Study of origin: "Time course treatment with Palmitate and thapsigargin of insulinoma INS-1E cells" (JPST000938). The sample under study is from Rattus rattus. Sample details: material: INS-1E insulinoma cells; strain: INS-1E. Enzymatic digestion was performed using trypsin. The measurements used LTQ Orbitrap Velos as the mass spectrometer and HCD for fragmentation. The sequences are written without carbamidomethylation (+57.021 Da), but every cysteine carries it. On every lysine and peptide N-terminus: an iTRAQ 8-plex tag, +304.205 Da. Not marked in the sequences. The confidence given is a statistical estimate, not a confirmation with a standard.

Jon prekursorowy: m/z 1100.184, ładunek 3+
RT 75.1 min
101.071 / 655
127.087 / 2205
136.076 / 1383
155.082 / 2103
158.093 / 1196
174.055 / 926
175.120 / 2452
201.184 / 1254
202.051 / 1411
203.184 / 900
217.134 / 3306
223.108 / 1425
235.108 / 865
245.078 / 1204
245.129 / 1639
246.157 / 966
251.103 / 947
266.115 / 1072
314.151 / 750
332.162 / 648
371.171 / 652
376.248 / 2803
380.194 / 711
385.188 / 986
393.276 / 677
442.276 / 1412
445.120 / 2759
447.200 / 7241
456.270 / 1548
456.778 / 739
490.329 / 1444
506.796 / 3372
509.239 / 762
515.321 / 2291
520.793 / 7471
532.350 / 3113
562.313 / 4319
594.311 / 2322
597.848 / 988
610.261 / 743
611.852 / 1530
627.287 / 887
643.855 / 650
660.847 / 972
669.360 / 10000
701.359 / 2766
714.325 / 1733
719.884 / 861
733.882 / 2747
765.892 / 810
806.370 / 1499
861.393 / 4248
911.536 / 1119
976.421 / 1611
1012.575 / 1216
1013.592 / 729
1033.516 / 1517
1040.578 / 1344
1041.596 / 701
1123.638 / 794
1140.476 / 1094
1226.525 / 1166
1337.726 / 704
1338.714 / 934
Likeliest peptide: ARPPGQEM(ox)VDELQGPFSYDFSYW(diox)AR
Confidence in the match: fairly high
PTMs: oxidation on M8 and dioxidation on W23 | Chemical formula: C141[13C]7H212N37[15N]O46S | Monoisotopic mass: 3297.5344 Da | Explained intensity: 63% | Cleavages seen: 15 of 24 | Precursor neutral mass: 3297.530 Da | Order not shown by the fragments: P3-Q6, L12-F16, S17-Y18, Y22-W23
Identified fragments: [(101.071, "immonium Q"), (127.087, "int(PG-CO)"), (136.076, "immonium Y"), (155.082, "int(PG)"), (158.093, "y1-NH3"), (175.120, "y1"), (217.134, "int(PF-CO)"), (223.108, "int(SY-CO)"), (235.108, "int(FS)"), (245.078, "int(DE)"), (245.129, "int(PF)"), (246.157, "y2"), (251.103, "int(SY)"), (314.151, "y4²⁺"), (332.162, "int(PFS)"), (376.248, "b1"), (380.194, "int(PPGQ)"), (447.200, "y3-NH3"), (456.270, "b6²⁺"), (456.778, "b6²⁺ 13C"), (509.239, "int(PPGQE)"), (515.321, "b2-NH3"), (520.793, "b7²⁺"), (532.350, "b2"), (594.311, "b8²⁺"), (610.261, "y4-NH3"), (627.287, "y4"), (643.855, "b9²⁺"), (701.359, "b10²⁺"), (714.325, "y5"), (765.892, "b11²⁺"), (861.393, "y6"), (911.536, "b6"), (976.421, "y7"), (1012.575, "a7"), (1013.592, "a7 13C"), (1040.578, "b7"), (1041.596, "b7 13C"), (1226.525, "y9"), (1337.726, "b10-CH4SO"), (1338.714, "b10-CH4SO 13C")]